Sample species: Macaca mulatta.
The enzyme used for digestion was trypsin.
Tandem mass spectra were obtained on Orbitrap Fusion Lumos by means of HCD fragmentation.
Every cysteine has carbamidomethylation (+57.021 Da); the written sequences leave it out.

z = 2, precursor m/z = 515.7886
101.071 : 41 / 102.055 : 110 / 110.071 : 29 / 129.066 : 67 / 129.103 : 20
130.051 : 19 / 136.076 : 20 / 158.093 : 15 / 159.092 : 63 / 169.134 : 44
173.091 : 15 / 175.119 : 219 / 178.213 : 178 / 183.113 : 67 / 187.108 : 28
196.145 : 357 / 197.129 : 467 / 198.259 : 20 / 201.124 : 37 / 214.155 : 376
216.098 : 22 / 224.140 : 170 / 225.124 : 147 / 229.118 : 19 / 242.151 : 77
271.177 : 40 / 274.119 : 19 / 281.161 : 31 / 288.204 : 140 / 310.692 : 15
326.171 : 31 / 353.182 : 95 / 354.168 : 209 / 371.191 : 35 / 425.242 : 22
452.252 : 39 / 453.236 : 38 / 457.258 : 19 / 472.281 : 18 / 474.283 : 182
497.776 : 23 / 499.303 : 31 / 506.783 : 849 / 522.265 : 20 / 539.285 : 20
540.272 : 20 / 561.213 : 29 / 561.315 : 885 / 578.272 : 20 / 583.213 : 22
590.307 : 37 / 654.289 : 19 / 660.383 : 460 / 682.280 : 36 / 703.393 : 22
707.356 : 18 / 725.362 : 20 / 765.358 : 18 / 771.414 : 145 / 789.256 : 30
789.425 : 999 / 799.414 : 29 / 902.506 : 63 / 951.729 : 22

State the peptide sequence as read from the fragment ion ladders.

The precursor is at m/z 515.7886, its charge is 2+, and its neutral mass is 1029.563 Da.

y ions in order from the C-terminus, measured from water plus a proton (19.018):
y1 175.119: +156.101 = R
y2 288.204: +113.085 = L/I
y3 474.283: +186.079 = W
y4 561.315: +87.032 = S
y5 660.383: +99.068 = V
y6 789.425: +129.042 = E
y7 902.506: +113.081 = L/I
Between the last y ion and the whole peptide (MH+): 128.06 = Q

b series, reading in from the N-terminus, initial value a proton (1.007):
b2 242.151: +241.144 = perhaps L/I + Q (order unknown)
b3 371.191: +129.040 = E

It matches QIEVSWLR, which is 1029.561 Da by calculation. Telling L from I takes more than these masses.

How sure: high
Interpreted peaks: 101.07 -> a1, 102.06 -> imm(E), 158.09 -> y1-NH3, 159.09 -> imm(W), 175.12 -> y1, 187.11 -> int. VS, 201.12 -> int. EV-CO, 214.16 -> a2, 224.14 -> b2-H2O, 225.12 -> b2-NH3, 229.12 -> int. EV, 242.15 -> b2, 271.18 -> y2-NH3, 274.12 -> int. SW, 281.16 -> y4^2, 288.20 -> y2, 353.18 -> b3-H2O, 354.17 -> b3-NH3, 371.19 -> b3, 452.25 -> b4-H2O, 453.24 -> b4-NH3, 457.26 -> y3-NH3, 474.28 -> y3, 506.78 -> parent-H2O^2, 539.29 -> b5-H2O, 540.27 -> b5-NH3, 561.32 -> y4, 660.38 -> y5, 725.36 -> b6-H2O, 771.41 -> y6-H2O, 789.43 -> y6, 902.51 -> y7